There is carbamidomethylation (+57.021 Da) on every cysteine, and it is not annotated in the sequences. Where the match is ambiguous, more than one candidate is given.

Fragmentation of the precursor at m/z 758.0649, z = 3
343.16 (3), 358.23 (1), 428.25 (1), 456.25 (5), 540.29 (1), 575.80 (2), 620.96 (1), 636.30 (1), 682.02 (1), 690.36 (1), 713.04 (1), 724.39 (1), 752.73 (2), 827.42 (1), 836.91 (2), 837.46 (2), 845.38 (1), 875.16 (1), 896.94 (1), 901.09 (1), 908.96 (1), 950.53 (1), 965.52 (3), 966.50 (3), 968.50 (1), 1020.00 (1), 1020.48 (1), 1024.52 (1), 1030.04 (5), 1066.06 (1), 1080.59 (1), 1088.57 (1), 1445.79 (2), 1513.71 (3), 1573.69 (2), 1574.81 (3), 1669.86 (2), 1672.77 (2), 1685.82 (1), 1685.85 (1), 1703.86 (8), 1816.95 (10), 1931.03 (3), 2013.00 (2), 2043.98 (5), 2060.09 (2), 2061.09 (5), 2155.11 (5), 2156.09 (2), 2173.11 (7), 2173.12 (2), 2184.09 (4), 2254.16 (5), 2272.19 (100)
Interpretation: VNELIEEKTHIEIEMGFIK
Confidence: 99%
Mods: none; Mass error: -4.0 ppm; Matched intensity: 69%; Cleavages seen: 11 of 18; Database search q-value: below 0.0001; Measured neutral mass: 2271.173 Da; Stretches of unproven order: K8-H10, I13-F17, I18-K19
Fragment assignments: 2272.19 = p; 1816.95 = y15; 1703.86 = y14; 2155.11 = y18-H2O; 1030.04 = y17++; 456.25 = b4; 965.52 = y16++; 1574.81 = y13; 966.50 = y8; 343.16 = b3; 2173.12 = y18; 1445.79 = y12; 2156.09 = y18-NH3; 837.46 = y7; 2013.00 = b17; 1685.85 = y14-H2O; 428.25 = a4; 540.29 = y9++; 827.42 = b7

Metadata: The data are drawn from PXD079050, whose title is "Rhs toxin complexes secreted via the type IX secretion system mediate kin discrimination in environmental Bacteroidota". The sample was obtained from Chryseobacterium nematophagum. Conditions of this sample: material: culture supernatant (secreted proteins); time: overnight culture; extract: TCA precipitation. Protease: trypsin. Mass spectrometer used: timsTOF HT.